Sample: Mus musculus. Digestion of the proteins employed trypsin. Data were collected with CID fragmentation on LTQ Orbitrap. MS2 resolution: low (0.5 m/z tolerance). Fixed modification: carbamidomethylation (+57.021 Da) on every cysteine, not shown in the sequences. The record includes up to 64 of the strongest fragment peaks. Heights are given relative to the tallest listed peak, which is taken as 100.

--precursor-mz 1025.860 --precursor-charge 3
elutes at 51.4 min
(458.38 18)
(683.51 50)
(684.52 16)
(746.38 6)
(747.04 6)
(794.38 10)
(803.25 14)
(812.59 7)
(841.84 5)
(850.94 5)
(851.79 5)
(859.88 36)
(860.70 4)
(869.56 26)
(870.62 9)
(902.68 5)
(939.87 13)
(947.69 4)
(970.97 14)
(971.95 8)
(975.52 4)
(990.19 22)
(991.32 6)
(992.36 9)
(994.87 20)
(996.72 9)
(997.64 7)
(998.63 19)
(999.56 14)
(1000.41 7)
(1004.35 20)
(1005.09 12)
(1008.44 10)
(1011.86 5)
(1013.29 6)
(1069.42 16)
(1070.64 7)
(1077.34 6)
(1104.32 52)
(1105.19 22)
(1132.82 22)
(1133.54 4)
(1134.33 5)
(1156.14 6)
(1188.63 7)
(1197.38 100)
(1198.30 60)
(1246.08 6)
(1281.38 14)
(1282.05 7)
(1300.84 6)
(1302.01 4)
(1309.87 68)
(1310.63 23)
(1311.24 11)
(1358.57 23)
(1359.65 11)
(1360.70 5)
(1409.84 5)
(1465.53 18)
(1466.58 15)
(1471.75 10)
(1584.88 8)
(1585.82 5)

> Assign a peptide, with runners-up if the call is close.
{"KKPQSAVYSTGSSGILLCEAEGEPQPTIK": "confident, 99%"}

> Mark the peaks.
1197.38 = b23²⁺, 1309.87 = b25²⁺, 1104.32 = b21²⁺, 683.51 = y6, 859.88 = b17²⁺, 869.56 = y8, 1358.57 = y12 or b26²⁺, 1132.82 = b22²⁺, 1004.35 = b19²⁺, 998.63 = y9, 458.38 = y4, 1465.53 = b28²⁺ or y28-H2O²⁺, 684.52 = y6 isotope, 803.25 = b16²⁺, 999.56 = y9 isotope, 939.87 = b18²⁺ or b27³⁺, 1471.75 = y13, 870.62 = y8 isotope, 1584.88 = y14, 812.59 = y7, 746.38 = b15²⁺, 1300.84 = b25-H2O²⁺, 1585.82 = y14 isotope, 902.68 = b8

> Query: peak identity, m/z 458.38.
Ion: y4. m/z: 458.38. Corresponds to the last 4 residues (PTIK), charge 1+.

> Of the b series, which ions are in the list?
b8, b15, b16, b17, b19, b21, b22, b23 and b25.